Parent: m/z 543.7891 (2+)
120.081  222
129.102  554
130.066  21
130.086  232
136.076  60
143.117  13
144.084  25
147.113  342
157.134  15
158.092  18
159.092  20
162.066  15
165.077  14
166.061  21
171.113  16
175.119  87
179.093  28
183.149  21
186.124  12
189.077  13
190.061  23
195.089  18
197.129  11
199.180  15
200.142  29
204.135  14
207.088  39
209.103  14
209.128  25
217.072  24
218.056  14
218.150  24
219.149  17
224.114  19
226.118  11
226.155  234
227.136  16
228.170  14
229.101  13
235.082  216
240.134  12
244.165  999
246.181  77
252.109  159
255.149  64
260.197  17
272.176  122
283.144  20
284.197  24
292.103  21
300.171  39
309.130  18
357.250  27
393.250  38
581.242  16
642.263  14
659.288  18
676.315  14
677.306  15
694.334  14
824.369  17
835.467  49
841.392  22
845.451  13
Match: NHGANSLFVK
Chance of being right: 0.99
Theoretical neutral mass: 1085.5618 Da | Precursor mass error: +1.7 ppm | Explained intensity: 47% | Bond coverage: 6 of 9 | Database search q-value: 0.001 | Source protein: C-type cytochrome (E4Q23_14145, A0ABX1TWZ3) | Neutral mass: 1085.564 Da
Ions assigned: 120.08 (immonium F); 129.10 (y1-H2O); 130.09 (y1-NH3); 147.11 (y1); 224.11 (a2); 228.17 (y2-H2O); 235.08 (b2-NH3); 246.18 (y2); 252.11 (b2); 292.10 (b3-NH3); 309.13 (b3); 393.25 (y3); 581.24 (b6); 676.32 (b7-H2O); 677.31 (b7-NH3); 824.37 (b8-NH3); 835.47 (y8); 841.39 (b8)

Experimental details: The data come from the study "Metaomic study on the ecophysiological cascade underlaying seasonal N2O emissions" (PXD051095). The sample: organism: wastewater treatment plant microbial community; extract: total protein, tryptic peptides. Enzyme: trypsin. Run on Q Exactive Plus, fragmented with HCD.